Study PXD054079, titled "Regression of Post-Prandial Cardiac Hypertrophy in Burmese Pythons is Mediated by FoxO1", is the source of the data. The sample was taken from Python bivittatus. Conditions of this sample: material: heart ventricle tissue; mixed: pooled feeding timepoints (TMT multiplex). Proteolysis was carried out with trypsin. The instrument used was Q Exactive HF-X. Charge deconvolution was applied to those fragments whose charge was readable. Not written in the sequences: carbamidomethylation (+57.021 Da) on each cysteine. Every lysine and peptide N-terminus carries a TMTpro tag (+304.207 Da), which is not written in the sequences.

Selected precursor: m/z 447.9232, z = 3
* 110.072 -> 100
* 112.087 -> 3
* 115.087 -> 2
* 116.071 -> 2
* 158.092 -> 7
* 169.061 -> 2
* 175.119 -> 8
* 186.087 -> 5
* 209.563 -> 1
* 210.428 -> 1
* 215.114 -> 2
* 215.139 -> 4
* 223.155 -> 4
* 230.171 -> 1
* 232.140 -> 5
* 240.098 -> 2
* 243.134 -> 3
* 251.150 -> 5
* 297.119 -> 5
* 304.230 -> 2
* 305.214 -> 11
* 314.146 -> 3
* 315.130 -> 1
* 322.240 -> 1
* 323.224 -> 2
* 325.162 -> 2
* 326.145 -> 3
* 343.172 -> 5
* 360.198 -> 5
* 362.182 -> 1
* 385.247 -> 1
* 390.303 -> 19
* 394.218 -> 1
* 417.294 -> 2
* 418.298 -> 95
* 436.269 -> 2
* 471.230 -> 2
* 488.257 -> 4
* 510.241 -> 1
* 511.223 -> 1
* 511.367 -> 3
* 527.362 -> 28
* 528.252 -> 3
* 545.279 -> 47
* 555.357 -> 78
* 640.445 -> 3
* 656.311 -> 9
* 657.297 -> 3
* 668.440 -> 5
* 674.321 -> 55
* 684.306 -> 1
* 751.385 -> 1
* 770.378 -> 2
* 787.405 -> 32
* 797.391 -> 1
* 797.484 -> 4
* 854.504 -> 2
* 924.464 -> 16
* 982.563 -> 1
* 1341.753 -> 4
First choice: LHLEGQQGR (firm, 99%)
Chemical formula: C51[13C]7H97N17[15N]2O17
Species: Python bivittatus
Fragment matches: H immonium 110.072, b_1+ 418.298, b_2+ 555.357, y_6+ 674.321, y_5+ 545.279, y_7+ 787.405, a_2+ 527.362, a_1+ 390.303, y_8+ 924.464, whole tag 305.214, y_6-H2O+ 656.311, y_1+ 175.119, y_1-NH3+ 158.092, internal EGQ-H2O 297.119, y_3+ 360.198, internal HL 251.150, b_3+ 668.440, internal GQ 186.087, y_3-NH3+ 343.172, y_2+ 232.140, b_4+ 797.484, internal LE-CO 215.139, internal HL-CO 223.155, p+ 1341.753, y_4+ 488.257, internal LE 243.134, y_6-NH3+ 657.297, internal GQQ 314.146, R-NH3 immonium 112.087, y_5-NH3+ 528.252, a_3+ 640.445, b_5+ 854.504, y_7-NH3+ 770.378, y_4-NH3+ 471.230, y_2-NH3+ 215.114, internal EGQ 315.130, b_6+ 982.563